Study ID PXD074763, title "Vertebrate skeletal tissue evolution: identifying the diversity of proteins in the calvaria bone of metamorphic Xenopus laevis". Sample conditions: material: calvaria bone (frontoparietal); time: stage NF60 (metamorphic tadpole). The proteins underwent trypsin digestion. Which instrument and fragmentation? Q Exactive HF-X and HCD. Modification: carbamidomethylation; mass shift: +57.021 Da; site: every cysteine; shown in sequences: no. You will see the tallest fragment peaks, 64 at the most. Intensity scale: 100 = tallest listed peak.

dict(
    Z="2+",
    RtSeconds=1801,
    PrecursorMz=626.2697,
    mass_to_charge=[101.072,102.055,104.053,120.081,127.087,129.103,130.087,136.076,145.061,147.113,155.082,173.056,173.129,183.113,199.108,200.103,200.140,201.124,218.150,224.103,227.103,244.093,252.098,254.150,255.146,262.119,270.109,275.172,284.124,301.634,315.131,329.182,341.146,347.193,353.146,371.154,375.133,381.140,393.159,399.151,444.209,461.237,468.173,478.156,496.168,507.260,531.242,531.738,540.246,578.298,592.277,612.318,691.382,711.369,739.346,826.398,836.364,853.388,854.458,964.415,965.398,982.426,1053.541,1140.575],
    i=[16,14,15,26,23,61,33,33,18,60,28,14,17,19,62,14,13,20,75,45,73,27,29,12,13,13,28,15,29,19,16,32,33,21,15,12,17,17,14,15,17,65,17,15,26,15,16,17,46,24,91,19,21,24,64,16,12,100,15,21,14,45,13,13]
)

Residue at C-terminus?
K, lysine.

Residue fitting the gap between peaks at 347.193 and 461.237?
It works out to 114.044, which fits asparagine (N) (residue mass 114.043).

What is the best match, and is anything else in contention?
DGPENFMNEAK (almost certain, 99%)

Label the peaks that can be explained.
y1 147.113 | y2 218.150 | y3 347.193 | y4 461.237 | y5 592.277 | y6 739.346 | y7 853.388 | y8 982.426 | y9(2+) 540.246 | b2 173.056 | b3 270.109 | b4 399.151 | y1-H2O 129.103 | y1-NH3 130.087 | y2-H2O 200.140 | y2-NH3 201.124 | y3-H2O 329.182 | y4-NH3 444.209 | y7-NH3 836.364 | y8-H2O 964.415 | y8-NH3 965.398 | y9-H2O(2+) 531.242 | b3-H2O 252.098 | b4-H2O 381.140 | b5-NH3 496.168 | a2 145.061 | a4 371.154 | int(GP-CO) 127.087 | int(GP) 155.082 | int(PE-CO) 199.108 | int(PE) 227.103 | int(EN) 244.093 | int(NF) 262.119 | int(GPE) 284.124 | int(NEA) 315.131 | int(PEN) 341.146 | int(MNE) 375.133 | int(NFM) 393.159 | imm E 102.055 | imm M 104.053 | imm F 120.081 | y9-H2O(2+) isotope 531.738